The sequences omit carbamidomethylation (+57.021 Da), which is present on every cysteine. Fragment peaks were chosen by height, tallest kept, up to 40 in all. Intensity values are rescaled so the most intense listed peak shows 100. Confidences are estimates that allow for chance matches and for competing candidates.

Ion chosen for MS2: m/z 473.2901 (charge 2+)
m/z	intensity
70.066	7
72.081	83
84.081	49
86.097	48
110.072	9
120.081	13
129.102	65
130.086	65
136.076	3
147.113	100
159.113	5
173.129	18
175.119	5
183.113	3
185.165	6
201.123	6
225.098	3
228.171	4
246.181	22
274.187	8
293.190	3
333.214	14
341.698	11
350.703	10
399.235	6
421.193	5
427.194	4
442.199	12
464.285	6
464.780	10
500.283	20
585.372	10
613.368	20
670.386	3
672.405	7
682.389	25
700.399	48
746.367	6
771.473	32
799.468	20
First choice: KGTVNVSIK, 80%
Observed mass: 944.566 Da
Fragment ions: 147.113 [y1], 72.081 [imm(V)], 130.086 [y1-NH3], 129.102 [y1-H2O], 84.081 [imm(K-NH3)], 86.097 [imm(L/I)], 771.473 [a8], 799.468 [b8], 500.283 [b5], 173.129 [int. TV-CO], 464.780 [precursor-NH3++], 464.285 [precursor-H2O++], 201.123 [int. TV], 183.113 [int. TV-H2O]

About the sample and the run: The sample was taken from Segatella baroniae B14. Recorded for this sample: strain: B14; material: cells; medium: M2-B. Protein digestion was performed with trypsin. The instrument was Q Exactive HF, and the fragmentation method was HCD.